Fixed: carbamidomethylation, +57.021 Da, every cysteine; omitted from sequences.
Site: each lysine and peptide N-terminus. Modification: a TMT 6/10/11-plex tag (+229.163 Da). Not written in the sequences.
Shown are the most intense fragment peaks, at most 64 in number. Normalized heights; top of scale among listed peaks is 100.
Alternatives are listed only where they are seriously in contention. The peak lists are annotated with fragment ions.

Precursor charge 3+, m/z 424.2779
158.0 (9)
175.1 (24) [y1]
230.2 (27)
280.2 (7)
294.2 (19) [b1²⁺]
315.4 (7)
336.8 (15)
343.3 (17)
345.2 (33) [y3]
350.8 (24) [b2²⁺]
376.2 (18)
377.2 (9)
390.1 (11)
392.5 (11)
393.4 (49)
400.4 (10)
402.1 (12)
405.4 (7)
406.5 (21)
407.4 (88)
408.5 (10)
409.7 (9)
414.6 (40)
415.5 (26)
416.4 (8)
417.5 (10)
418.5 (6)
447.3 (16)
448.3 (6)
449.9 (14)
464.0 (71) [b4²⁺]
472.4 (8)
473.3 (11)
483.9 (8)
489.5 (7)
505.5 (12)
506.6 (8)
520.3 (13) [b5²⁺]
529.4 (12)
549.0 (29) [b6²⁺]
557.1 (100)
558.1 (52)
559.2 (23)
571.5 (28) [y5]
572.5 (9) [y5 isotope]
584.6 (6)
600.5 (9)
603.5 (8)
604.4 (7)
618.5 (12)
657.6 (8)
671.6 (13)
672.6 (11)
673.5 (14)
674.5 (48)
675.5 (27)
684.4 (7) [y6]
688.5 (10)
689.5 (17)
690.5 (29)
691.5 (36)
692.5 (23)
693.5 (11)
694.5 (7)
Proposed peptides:
  KLPEIGR: 90%
Modified residues: only the fixed ones
Precursor error: -4.4 ppm
Matched intensity: 20%
Protein match: Sec-independent protein translocase protein TatA (tatA, Q31RR1)
Protein's organism: Synechococcus elongatus
Observed mass: 1269.812 Da
Order not fixed by the main ion series: P3-E4

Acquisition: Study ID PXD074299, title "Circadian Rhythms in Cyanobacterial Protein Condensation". The material is from Synechococcus elongatus PCC 7942 = FACHB-805. Sample conditions: strain: PCC 7942; time: dusk; extract: insoluble pellet fraction. Digestion protease: trypsin. Mass spectrometer: Orbitrap Fusion Lumos. Fragmentation method: CID. Fragment masses are of low resolution, good to about 0.5 m/z.